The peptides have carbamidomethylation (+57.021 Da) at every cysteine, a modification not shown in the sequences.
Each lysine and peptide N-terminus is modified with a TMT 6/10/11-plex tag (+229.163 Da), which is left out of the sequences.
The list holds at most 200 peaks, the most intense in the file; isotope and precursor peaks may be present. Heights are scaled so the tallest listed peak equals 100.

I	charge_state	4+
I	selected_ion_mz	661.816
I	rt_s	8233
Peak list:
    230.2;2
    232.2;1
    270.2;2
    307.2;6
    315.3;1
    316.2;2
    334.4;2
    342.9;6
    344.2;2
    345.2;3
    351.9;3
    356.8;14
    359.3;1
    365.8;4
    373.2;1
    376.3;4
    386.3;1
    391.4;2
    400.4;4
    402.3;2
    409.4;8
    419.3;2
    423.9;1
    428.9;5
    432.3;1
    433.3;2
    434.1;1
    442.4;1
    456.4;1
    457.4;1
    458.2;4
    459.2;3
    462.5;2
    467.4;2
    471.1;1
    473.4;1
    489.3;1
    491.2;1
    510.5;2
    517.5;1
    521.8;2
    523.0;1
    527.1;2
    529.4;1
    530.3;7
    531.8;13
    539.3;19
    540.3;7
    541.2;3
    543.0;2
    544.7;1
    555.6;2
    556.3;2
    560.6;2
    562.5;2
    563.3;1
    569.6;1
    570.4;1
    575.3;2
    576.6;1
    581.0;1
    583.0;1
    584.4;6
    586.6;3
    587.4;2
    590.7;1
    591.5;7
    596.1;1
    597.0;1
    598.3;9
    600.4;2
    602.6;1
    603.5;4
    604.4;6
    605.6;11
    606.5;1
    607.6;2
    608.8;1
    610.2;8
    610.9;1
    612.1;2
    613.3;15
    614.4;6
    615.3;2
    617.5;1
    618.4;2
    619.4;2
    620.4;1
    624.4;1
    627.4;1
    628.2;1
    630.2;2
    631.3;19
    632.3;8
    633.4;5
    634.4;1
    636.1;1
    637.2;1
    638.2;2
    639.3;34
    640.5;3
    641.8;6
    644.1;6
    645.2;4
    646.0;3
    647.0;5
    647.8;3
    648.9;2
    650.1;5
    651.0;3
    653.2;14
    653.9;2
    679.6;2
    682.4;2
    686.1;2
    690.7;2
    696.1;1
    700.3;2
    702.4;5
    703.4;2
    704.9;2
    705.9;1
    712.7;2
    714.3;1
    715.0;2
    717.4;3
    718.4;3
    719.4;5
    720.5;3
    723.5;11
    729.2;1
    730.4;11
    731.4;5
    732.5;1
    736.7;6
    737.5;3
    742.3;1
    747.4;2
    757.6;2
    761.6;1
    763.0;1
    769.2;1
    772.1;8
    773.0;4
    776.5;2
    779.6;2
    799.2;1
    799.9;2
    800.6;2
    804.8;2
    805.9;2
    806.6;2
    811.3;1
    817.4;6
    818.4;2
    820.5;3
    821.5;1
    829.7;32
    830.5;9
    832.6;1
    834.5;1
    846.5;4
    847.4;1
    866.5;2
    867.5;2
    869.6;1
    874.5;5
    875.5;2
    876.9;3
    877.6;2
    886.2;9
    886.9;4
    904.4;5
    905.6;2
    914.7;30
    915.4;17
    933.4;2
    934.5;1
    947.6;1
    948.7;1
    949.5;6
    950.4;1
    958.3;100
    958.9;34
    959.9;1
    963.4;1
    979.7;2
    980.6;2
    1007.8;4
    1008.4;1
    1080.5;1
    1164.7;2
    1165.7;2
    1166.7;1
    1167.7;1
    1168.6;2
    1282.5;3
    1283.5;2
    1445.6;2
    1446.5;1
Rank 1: N[+0.9840]GQTVSGLDANWLEHMSDHFR
Confidence in the match: secure
PTMs: deamidation on N1; Calculated monoisotopic mass: 2643.2339 Da; Explained intensity: 36%; Backbone bonds with an ion: 8 of 20; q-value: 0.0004; Source protein: Raftlin (RFTN1, Q14699); Position in protein: 307-327; Protein's organism: Homo sapiens; Residues whose order the peaks leave open: D9-R21
Annotated peaks:
y16++: 958.3
y16+++: 639.3
y13++: 829.7
y15++: 914.7
b4: 631.3
b4-H2O: 613.3
b5: 730.4
y14++: 886.2
y15+++: 610.2
b4 M+1: 632.3
b3: 530.3
b6: 817.4
b7: 874.5
b5 M+1: 731.4
b1: 345.2
b2: 402.3
b7 M+1: 875.5
b6 M+1: 818.4

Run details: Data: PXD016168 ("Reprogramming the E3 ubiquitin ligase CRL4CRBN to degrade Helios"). This one is from Homo sapiens. Recorded for this sample: run type: fraction series; strain: Jurkat; material: cells; health: T-cell acute lymphoblastic leukemia cell line; time: 4 hours; tmt channels: vehicle (DMSO) x3, ALV1 1 µM, ALV2 1 µM; fraction: 3. Enzymatic digestion was performed using trypsin. Run on Orbitrap Fusion Lumos, fragmented with CID. The fragment scans are low resolution (about ±0.5 m/z).